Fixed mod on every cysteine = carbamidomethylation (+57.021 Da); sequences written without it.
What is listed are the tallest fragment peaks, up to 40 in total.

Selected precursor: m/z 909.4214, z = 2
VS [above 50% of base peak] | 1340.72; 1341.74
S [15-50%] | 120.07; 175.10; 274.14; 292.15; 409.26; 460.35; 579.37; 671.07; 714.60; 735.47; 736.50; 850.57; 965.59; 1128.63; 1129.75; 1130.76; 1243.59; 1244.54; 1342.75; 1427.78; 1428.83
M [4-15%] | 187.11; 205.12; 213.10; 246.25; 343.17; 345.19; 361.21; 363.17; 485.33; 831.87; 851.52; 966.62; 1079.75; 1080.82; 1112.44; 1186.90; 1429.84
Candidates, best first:
1. FGSVSPDYDDGVAVYAR (confidence 0.99)
Formula: C81H116N20O28
Calculated mass: 1816.8268 Da
Share of listed intensity explained: 79%
Bond coverage: 13 of 16
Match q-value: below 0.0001
Protein match: Uncharacterized protein (TGME49_239400, A0A125YXW8)
Taxon: Toxoplasma gondii
Explained peaks:
ion	m/z
y12	1340.72
y12 iso1	1341.74
y13 iso1	1428.83
y13	1427.78
b3-H2O	274.14
y7	735.47
y10	1128.63
b3	292.15
y12++	671.07
y9	965.59
y8	850.57
y11	1243.59
y5	579.37
y11 iso1	1244.54
y3	409.26
y10 iso1	1129.75
y7 iso1	736.50
y1	175.10
b5-H2O	460.35
y13++	714.60
y8 iso1	851.52
b2	205.12
y9 iso1	966.62
a4	363.17
y2	246.25
b2-H2O	187.11

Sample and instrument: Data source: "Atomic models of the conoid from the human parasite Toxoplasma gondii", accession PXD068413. The sample derives from Toxoplasma gondii. The sample was digested using trypsin. The experiment used Orbitrap Eclipse as its mass spectrometer. Expect fragment mass errors of up to 0.5 m/z.